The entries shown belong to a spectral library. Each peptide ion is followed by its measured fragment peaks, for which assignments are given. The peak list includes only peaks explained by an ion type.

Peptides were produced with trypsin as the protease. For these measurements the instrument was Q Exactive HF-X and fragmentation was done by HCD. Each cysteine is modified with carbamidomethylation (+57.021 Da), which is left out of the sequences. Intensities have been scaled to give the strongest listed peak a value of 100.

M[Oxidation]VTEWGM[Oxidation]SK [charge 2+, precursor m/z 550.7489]
<pre>
{219.119, 100} a2
{854.383, 42} y7
{790.384, 32} y7-CH4SO
{129.104, 31} y1-H2O
{247.114, 29} b2
{147.115, 28} y1
{624.291, 26} y5
{438.208, 22} y4
{130.088, 17} y1-NH3
{518.750, 14} precursor-CH4SO++
{560.290, 13} y5-CH4SO
{753.334, 13} y6
{183.116, 10} b2-CH4SO
{234.149, 9} y2
{348.163, 9} b3
{374.208, 7} y4-CH4SO
{159.095, 6} Imm-W
{689.337, 6} y6-CH4SO
{284.166, 5} b3-CH4SO
</pre>
Match confidence: almost certain

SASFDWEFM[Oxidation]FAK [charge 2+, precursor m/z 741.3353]
<pre>
{120.083, 100} Imm-F
{159.078, 99} b2
{131.083, 88} a2
{1089.487, 65} y8
{246.112, 55} b3
{974.457, 49} y7
{350.139, 48} internal SFD
{788.376, 48} y6
{659.331, 44} y5
{1025.486, 42} y8-CH4SO
{147.115, 41} y1
{129.104, 39} y1-H2O
{228.101, 34} b3-H2O
{910.458, 33} y7-CH4SO
{159.094, 31} Imm-W
{365.226, 28} y3
{512.261, 21} y4
{130.088, 19} y1-NH3
{1236.550, 19} y9
{595.334, 18} y5-CH4SO
{1323.588, 17} y10
{218.153, 17} y2
{1259.585, 15} y10-CH4SO
{1172.564, 14} y9-CH4SO
</pre>
Match confidence: almost certain

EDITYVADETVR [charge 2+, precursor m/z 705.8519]
<pre>
{690.352, 100} y6
{789.421, 95} y7
{952.487, 72} y8
{1053.536, 71} y9
{245.080, 71} b2
{441.204, 42} b4-H2O
{504.285, 28} y4
{619.314, 26} y5
{330.170, 20} a3
{227.069, 20} b2-H2O
{358.166, 18} b3
{175.122, 18} y1
{136.078, 17} Imm-Y
{459.216, 14} b4
{340.156, 12} b3-H2O
{375.241, 11} y3
{604.267, 9} b5-H2O
</pre>
Match confidence: almost certain

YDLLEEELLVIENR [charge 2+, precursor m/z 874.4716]
<pre>
{1243.673, 100} y10
{392.187, 98} b3
{531.297, 84} y4
{1114.625, 78} y9
{630.366, 76} y5
{279.101, 73} b2
{743.452, 67} y6
{985.582, 55} y8
{418.211, 50} y3
{856.538, 45} y7
{227.179, 45} internal LL
{289.165, 39} y2
{1356.761, 33} y11
{199.184, 26} internal LL-CO
{136.078, 20} Imm-Y
{471.251, 20} internal DLLE
{243.138, 19} internal LE
{229.121, 18} internal DL
{201.126, 16} internal DL-CO
{505.274, 16} b4
{213.163, 16} internal LV
{251.107, 14} a2
{175.122, 14} y1
{892.413, 13} b7
{364.191, 13} a3
{477.280, 11} a4
{372.181, 11} internal LEE
{1225.658, 11} y10-H2O
{1005.492, 11} b8
{185.169, 10} internal LV-CO
{485.265, 10} internal LLEE
{1118.585, 9} b9
{342.206, 9} internal DLL
{215.142, 8} internal LE-CO
</pre>
Match confidence: almost certain